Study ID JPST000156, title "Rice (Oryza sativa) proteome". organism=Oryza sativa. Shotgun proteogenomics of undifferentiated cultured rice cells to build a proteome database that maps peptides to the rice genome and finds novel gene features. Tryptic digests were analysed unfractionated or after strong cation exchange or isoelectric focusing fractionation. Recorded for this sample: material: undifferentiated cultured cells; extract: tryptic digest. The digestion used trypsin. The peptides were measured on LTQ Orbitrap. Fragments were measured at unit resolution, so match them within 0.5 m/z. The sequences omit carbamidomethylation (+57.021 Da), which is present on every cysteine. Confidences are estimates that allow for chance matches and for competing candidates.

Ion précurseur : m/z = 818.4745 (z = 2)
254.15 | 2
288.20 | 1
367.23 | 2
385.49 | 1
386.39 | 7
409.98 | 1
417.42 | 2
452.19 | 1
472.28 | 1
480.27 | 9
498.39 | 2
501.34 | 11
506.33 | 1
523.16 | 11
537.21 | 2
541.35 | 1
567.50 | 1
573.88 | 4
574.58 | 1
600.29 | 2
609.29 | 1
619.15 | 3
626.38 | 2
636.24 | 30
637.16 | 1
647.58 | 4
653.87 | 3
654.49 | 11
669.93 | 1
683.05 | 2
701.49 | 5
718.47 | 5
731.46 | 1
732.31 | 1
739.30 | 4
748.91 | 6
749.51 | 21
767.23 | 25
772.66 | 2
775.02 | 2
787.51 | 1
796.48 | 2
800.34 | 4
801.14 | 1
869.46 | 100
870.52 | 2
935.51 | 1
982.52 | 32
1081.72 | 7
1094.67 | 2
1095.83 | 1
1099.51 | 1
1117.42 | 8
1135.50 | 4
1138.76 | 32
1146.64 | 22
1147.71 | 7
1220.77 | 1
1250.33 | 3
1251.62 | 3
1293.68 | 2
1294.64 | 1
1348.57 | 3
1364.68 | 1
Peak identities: b4-18 = 367.23, y3 = 386.39, b5-18 = 480.27, y4 = 501.34, b6-18 = 537.21, b7-18 = 636.24, b7-18 isotope = 637.16, b7 = 654.49, y6 = 701.49, b8-18 = 749.51, b8 = 767.23, y8 = 869.46, y8 isotope = 870.52, y9 = 982.52, y10 = 1081.72, y11 = 1138.76, y12 = 1251.62
Possible sequences:
* ALLSIGVIPATVDPNR 99%
Modifications: none | Chemical formula: C73H126N20O22 | Calculated monoisotopic mass: 1634.9356 Da | Intensity explained: 69% | Bonds covered: 8 of 15 | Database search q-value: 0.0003